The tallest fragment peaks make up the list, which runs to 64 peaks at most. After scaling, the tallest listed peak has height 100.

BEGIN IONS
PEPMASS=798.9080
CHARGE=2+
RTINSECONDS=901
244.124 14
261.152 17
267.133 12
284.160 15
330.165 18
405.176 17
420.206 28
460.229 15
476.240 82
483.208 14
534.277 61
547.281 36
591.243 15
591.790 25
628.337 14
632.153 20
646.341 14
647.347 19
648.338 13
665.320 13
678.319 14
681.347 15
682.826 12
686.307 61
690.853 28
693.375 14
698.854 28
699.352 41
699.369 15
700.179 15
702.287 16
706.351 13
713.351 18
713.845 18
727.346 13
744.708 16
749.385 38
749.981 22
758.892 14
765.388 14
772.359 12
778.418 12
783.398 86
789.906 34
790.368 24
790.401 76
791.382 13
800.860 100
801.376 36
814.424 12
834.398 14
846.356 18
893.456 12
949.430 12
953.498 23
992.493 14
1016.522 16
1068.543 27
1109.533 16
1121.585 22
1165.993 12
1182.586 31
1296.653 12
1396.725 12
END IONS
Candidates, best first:
- VTTLDNGLHVASQNK	confident, 99%
Modified residues: none
Theoretical neutral mass: 1595.8267 Da
Bonds covered: 11 of 14
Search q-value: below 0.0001
Neutral mass: 1595.801 Da
Order taken from the database: G7-L8, S12-Q13, N14-K15
Interpreted peaks: 244.12 is y2-NH3, 261.15 is y2, 284.16 is b3-H2O, 330.17 is TLD internal, 476.24 is y4, 534.28 is y10^2+, 547.28 is y5, 591.79 is y11^2+, 628.34 is y6-H2O, 646.34 is y6, 648.34 is y12^2+, 698.85 is y13^2+, 699.35 is y13^2+ M+1, 749.39 is y14^2+, 765.39 is y7-H2O, 783.40 is y7, 789.91 is parent-H2O^2+, 790.40 is parent-NH3^2+, 814.42 is b8, 953.50 is y9, 1121.59 is b11, 1182.59 is y11, 1396.73 is y13

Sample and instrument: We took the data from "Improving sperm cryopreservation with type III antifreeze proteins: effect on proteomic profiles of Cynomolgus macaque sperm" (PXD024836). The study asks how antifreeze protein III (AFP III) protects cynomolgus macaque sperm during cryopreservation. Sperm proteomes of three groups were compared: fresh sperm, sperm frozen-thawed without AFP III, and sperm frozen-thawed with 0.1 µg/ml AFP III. Digestion protease: trypsin. Mass spectrometer used: timsTOF Pro.